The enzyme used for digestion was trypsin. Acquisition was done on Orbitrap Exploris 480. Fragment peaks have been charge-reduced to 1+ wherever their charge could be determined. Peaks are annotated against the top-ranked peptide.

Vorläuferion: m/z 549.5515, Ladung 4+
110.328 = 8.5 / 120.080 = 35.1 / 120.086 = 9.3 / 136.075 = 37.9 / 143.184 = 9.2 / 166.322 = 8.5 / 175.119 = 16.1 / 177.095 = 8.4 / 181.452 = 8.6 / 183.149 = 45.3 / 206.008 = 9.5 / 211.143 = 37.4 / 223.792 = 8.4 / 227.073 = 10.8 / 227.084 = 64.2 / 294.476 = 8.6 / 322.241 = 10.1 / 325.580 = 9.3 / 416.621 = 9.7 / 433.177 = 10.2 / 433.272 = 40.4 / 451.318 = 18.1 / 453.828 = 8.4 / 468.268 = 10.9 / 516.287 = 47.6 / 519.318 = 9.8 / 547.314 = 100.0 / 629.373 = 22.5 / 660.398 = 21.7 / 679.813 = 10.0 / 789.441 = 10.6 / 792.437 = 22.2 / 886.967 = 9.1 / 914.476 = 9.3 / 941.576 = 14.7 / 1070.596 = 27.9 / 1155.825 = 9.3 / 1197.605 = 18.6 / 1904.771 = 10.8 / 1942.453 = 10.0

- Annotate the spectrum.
  * 175.119 = y1+
* 516.287 = y4+
* 629.373 = y5+
* 792.437 = y6+
* 433.272 = b1+
* 547.314 = b2+
* 660.398 = b3+
* 789.441 = b4+
* 519.318 = a2+
* 183.149 = int PL-CO
* 211.143 = int PL
* 120.080 = Imm-F
* 136.075 = Imm-Y

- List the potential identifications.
  (tmtpro)-QNLEPLFEQYINNLR (confident)

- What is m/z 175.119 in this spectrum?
  The ion at m/z 175.119 is y1+, corresponding to the last residue (R), charge 1+.